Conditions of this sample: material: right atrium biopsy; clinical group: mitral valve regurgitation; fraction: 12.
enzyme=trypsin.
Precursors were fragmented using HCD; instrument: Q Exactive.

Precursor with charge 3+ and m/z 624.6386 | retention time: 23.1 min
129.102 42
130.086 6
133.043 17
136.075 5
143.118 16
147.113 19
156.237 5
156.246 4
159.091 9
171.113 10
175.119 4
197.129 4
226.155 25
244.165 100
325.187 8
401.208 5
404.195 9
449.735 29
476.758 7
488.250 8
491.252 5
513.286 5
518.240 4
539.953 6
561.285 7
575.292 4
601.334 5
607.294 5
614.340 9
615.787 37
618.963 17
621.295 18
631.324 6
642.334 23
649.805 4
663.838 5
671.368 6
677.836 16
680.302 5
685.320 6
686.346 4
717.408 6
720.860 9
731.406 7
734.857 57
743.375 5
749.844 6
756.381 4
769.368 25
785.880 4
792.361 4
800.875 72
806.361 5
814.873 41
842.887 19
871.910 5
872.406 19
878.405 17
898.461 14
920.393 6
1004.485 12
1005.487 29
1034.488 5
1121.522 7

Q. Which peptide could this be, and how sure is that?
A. {"VAWREPGRC(cam)ELNC(cam)PK": "confident"}

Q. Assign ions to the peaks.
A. [(129.10, "y1-H2O"), (130.09, "y1-NH3"), (133.04, "immonium C(cam)"), (143.12, "a2"), (147.11, "y1"), (159.09, "immonium W"), (171.11, "b2"), (226.16, "y2-H2O"), (244.17, "y2"), (404.20, "y3"), (476.76, "b8^2+"), (518.24, "y4"), (614.34, "a5"), (615.79, "y10^2+"), (618.96, "precursor-NH3^3+"), (621.30, "b10^2+"), (631.32, "y5"), (642.33, "b5"), (677.84, "b11^2+"), (734.86, "b12^2+"), (749.84, "y12-NH3^2+"), (806.36, "b13-NH3^2+"), (814.87, "b13^2+"), (842.89, "y13-NH3^2+"), (878.41, "y14-NH3^2+"), (920.39, "y7")]

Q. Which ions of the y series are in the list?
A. y1, y2, y3, y4, y5, y7 and y10.

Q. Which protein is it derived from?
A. von Willebrand factor (VWF, P04275), residues 640 to 654.

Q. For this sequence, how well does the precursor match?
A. Calculated m/z 624.6383 implies an error of +0.5 ppm.

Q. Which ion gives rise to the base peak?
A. The ion y2 accounts for m/z 244.165: the last 2 residues (PK), charge 1+.